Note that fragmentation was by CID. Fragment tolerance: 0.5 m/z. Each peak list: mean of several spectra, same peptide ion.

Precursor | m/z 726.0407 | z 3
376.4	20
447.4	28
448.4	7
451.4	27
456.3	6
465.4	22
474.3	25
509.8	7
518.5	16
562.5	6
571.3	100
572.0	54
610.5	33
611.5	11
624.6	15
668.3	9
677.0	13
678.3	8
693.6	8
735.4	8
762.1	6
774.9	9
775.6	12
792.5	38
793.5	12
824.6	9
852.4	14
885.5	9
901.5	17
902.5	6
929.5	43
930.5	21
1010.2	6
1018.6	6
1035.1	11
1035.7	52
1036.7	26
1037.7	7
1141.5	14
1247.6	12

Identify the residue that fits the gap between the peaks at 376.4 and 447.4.
For a gap of 71.0, the match is alanine (A), with residue mass 71.0.

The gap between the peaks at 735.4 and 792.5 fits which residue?
Observed 57.1, residue mass 57.0, matched to glycine (G).

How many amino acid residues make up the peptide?
Number of residues: 16.

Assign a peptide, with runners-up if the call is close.
(+229.16)-EDFGGGHPDPNLTYAK(+229.16) (secure, 99%)

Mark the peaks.
376.4,y1
447.4,y2
448.4,y2 isotope
456.3,b2-H2O
465.4,b7^2+
474.3,b2
518.5,y7^2+
571.3,b9^2+
610.5,y3
611.5,y3 isotope
624.6,y9^2+
677.0,b11^2+
678.3,b4
735.4,b5
774.9,b13-H2O^2+
792.5,b6
793.5,b6 isotope
824.6,y5
852.4,y14^2+
929.5,b7
930.5,b7 isotope
1018.6,y7-NH3
1035.7,y7
1036.7,y7 isotope
1141.5,b9
1247.6,y9

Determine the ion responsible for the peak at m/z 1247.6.
m/z 1247.6 is assigned as y9, that is, the last 9 residues (PDPNLTYAK), charge 1+.

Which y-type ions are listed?
y1, y2, y3, y5, y7, y9 and y14.

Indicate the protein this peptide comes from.
Phosphoglucomutase, cytoplasmic 1 (P93804), residues 260 to 275; the same sequence is also encoded elsewhere (other genes: 1).

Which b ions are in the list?
b2, b4, b5, b6, b7, b9 and b11.